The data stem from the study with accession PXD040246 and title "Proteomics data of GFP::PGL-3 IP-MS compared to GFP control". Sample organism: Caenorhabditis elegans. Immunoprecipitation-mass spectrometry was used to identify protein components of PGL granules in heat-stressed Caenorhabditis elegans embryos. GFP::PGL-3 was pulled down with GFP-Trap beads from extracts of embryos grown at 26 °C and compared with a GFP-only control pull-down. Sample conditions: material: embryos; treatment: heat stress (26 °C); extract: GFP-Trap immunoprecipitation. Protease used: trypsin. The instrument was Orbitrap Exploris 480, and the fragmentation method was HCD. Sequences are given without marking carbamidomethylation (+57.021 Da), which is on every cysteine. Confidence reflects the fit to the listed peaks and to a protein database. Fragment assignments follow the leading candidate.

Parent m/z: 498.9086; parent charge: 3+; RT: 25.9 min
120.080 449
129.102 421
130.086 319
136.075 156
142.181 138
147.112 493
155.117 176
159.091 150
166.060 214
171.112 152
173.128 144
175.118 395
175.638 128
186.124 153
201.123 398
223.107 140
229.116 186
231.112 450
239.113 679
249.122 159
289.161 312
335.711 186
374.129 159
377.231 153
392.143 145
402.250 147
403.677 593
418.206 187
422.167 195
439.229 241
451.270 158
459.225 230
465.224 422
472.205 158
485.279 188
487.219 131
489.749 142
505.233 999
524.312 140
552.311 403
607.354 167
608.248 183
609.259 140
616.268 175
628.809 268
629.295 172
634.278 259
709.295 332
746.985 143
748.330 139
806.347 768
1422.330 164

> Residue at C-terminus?
Lysine, symbol K.

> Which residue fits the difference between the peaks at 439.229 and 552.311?
The match is leucine or isoleucine (L/I): gap 113.082, residue mass 113.084.

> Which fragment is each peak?
147.112 y1 +K
422.167 y3 +CD
608.248 y4 +W
709.295 y5 +T
806.347 y6 +P
403.677 y6^2
472.205 y7^2 +H
628.809 y10^2 +SLL
465.224 y11^3 +H
239.113 b2 +TH
439.229 b4 +SL
552.311 b5 +L
129.102 y1-H2O
130.086 y1-NH3
159.091 immonium W

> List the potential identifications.
THSLLHPTWCDK - 99%